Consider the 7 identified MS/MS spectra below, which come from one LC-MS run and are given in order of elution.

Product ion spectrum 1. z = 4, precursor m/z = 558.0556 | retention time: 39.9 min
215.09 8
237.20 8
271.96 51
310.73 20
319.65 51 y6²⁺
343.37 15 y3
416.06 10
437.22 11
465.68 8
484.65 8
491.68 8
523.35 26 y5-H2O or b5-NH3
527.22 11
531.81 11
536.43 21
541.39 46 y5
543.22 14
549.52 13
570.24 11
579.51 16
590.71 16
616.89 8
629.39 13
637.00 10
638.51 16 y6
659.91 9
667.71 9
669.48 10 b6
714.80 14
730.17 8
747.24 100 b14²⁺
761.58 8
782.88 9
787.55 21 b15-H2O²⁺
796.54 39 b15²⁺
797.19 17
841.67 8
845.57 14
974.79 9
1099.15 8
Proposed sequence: KLLQGEPPVRDSGDVPPTPAR
Conf.: very likely, 90%
PTMs: none
Formula: C97H161N29O31
Matched intensity: 45%
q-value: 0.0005

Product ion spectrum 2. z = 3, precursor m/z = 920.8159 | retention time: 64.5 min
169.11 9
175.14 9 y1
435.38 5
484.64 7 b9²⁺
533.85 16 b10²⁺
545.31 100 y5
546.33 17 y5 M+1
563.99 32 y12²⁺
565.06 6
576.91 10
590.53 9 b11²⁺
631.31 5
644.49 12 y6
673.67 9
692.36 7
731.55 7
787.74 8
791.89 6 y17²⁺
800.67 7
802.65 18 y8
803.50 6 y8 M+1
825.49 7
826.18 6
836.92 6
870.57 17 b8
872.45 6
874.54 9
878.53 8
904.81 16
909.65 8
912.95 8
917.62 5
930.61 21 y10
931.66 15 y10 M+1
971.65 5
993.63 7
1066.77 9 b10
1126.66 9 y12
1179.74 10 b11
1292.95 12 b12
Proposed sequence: IEAEREAAPVLLGNGNPVGAGTVPGTDR
Conf.: very likely, 90%
PTMs: none
Formula: C117H194N36O41
Matched intensity: 66%
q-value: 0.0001

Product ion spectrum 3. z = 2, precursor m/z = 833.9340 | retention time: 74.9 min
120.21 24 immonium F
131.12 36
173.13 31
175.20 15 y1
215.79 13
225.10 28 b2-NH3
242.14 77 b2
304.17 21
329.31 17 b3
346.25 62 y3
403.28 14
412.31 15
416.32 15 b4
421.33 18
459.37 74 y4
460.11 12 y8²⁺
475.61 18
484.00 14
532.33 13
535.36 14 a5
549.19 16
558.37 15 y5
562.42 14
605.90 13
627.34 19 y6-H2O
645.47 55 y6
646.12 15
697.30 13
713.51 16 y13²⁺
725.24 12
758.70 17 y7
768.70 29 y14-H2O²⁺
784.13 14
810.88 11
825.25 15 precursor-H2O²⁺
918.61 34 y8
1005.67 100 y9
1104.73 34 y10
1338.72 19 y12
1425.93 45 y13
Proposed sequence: IQSSFVSC[Carbamidomethyl]ISVLGNR
Conf.: near certain, 99%
PTMs: carbamidomethylation on C8
Formula: C71H119N21O23S
Matched intensity: 71%
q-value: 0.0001

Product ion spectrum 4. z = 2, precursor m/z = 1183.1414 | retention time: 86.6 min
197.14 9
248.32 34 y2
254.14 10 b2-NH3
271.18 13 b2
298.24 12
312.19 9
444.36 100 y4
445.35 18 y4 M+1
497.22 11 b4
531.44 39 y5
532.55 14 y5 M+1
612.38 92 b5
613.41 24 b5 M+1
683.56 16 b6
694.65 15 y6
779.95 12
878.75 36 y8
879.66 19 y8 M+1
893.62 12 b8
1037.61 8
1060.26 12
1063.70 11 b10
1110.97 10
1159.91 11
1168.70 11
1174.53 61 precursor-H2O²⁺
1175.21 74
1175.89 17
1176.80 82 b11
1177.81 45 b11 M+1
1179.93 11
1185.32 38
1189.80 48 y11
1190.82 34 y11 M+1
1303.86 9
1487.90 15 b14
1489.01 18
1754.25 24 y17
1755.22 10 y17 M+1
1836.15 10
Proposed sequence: NRPEDAPIGLIPVDALYSPVTK
Conf.: near certain, 99%
PTMs: none
Formula: C107H173N27O33
Matched intensity: 74%
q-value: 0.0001

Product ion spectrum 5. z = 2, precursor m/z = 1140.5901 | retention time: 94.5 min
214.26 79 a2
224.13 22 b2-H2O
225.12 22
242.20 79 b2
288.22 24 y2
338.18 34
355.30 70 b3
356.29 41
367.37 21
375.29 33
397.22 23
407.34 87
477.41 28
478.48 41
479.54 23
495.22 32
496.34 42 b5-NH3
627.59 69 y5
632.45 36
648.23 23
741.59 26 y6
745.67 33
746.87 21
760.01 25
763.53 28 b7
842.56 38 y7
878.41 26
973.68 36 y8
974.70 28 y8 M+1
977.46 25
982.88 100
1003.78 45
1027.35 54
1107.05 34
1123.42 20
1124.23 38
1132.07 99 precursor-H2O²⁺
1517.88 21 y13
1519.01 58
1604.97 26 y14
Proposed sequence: QLLSAYSPSNFVMTNPELLR
Conf.: very likely, 90%
PTMs: none
Formula: C102H162N26O31S
Matched intensity: 43%
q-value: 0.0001

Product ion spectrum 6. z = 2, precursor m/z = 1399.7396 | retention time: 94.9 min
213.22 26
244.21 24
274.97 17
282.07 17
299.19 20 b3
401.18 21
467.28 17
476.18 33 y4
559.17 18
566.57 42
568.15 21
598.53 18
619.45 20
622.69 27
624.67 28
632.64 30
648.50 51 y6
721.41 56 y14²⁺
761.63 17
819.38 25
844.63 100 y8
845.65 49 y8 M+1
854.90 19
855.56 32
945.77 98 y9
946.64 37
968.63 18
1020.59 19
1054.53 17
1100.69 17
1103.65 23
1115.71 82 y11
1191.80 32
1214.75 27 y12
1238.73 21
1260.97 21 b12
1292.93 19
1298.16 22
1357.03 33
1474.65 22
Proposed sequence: NIAGLADQYLSNPVQVAVTPVATTAER
Conf.: very likely, 90%
PTMs: none
Formula: C122H200N34O41
Matched intensity: 43%
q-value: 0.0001

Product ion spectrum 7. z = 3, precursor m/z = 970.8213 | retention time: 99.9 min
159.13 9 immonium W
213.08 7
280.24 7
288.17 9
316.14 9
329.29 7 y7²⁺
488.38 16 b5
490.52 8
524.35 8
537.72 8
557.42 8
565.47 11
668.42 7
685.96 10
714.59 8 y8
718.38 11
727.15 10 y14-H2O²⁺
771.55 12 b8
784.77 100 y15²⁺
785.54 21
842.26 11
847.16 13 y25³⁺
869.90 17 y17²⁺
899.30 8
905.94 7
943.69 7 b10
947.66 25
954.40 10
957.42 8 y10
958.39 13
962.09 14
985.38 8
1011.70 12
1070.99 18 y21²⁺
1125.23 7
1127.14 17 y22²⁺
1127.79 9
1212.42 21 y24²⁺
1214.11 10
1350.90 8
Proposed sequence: APGFDGILGDMVGLPPEWTDKGPGVSAAR
Conf.: very likely, 90%
PTMs: none
Formula: C130H200N34O40S
Matched intensity: 50%
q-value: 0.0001

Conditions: Species of origin: Methylorubrum extorquens PA1. The proteins underwent trypsin digestion. Peptides were fragmented with HCD and the spectra were recorded on Orbitrap Fusion. Low-resolution MS/MS; allow 0.5 m/z on fragment masses.